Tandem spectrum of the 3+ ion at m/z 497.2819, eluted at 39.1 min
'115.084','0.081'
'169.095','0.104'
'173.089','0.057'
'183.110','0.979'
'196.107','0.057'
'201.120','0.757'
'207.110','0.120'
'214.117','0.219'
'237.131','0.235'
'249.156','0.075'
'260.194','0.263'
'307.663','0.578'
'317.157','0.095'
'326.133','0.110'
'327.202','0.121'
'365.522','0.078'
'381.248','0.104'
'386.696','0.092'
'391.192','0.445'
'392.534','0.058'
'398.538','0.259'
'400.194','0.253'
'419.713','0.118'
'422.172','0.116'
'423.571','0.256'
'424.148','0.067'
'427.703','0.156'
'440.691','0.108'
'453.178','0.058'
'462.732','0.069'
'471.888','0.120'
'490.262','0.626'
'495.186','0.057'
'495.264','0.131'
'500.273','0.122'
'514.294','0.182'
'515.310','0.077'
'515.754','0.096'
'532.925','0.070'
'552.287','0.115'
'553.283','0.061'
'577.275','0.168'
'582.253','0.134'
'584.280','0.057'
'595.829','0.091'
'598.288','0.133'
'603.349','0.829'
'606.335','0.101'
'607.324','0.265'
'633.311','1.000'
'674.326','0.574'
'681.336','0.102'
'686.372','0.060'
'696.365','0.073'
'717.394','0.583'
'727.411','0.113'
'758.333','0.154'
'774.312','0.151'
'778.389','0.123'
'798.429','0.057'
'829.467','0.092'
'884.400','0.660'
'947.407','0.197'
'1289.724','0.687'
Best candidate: TVVEVVEKPQHPK
Match probability: 85%
Close rivals: anything else - 15%
Molecular formula: C67H112N18O20
Explained intensity: 23%
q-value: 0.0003
Source protein: UTP--glucose-1-phosphate uridylyltransferase (CPM_0424, A0A1N5T3T2)
Measured neutral mass: 1488.824 Da
Residues the ladder does not order: T1-V2, E4-K8, P9-K13
Fragment ions:
* 183.110 = b2-H2O+
* 201.120 = b2+
* 1289.724 = y11+
* 717.394 = y6-NH3+
* 606.335 = y5+
* 595.829 = y10++
* 686.372 = y12-NH3++

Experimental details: The sample analysed here came from Cuniculiplasma divulgatum. The sample: strain: S5 (JCM 30642T); material: cells; medium: modified DSMZ medium 88. Digestion of the proteins employed trypsin.